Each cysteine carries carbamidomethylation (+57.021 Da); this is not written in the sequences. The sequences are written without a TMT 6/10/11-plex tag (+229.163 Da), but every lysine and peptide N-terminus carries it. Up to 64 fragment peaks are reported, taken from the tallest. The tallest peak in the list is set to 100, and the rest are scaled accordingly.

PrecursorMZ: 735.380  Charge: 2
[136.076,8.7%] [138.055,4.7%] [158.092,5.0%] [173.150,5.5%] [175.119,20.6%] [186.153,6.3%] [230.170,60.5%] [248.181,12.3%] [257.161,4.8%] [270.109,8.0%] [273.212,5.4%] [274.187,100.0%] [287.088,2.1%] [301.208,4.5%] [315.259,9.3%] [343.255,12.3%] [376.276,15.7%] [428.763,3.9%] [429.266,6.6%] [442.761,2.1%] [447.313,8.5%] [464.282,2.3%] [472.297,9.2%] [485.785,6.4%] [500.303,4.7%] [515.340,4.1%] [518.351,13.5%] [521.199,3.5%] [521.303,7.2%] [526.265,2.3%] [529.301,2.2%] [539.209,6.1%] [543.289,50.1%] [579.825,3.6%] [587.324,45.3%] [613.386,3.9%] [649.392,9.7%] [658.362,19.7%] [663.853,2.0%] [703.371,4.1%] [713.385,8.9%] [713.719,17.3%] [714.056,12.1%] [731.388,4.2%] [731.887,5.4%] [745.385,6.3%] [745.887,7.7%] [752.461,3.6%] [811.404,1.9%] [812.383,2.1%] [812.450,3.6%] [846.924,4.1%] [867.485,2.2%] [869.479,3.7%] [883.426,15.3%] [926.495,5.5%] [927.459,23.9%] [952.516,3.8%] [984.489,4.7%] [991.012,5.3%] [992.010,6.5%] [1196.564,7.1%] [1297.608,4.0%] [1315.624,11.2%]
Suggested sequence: IEDAPGDGPDVR
Confidence in the match: probable, 90%
Mods: only the fixed ones | Chemical formula: C59[13C]4H101N16[15N]O23 | Calculated mass: 1468.7361 Da | Explained intensity: 60% | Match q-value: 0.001 | Species: Homo sapiens
Assignments: y1-NH3 at 158.09, y1 at 175.12, whole tag at 230.17, y2-NH3 at 257.16, int(PGD) at 270.11, y2 at 274.19, a1 at 315.26, b1 at 343.26, b2 at 472.30, y5-NH3 at 526.27, int(PGDGPD) at 539.21, y5 at 543.29, b3 at 587.32, b4 at 658.36, y8 at 812.38, y9 at 883.43, b7 at 927.46, b8 at 984.49, b10 at 1196.56

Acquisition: Taxon: Homo sapiens. Sample conditions: material: lung tissue; clinical group: never-smoker lung adenocarcinoma without EGFR or ALK alteration; extract: tryptic peptides, high-pH reversed-phase fraction, global proteome; fraction: 1. Protein digestion was performed with trypsin. For these measurements the instrument was Q Exactive and fragmentation was done by HCD.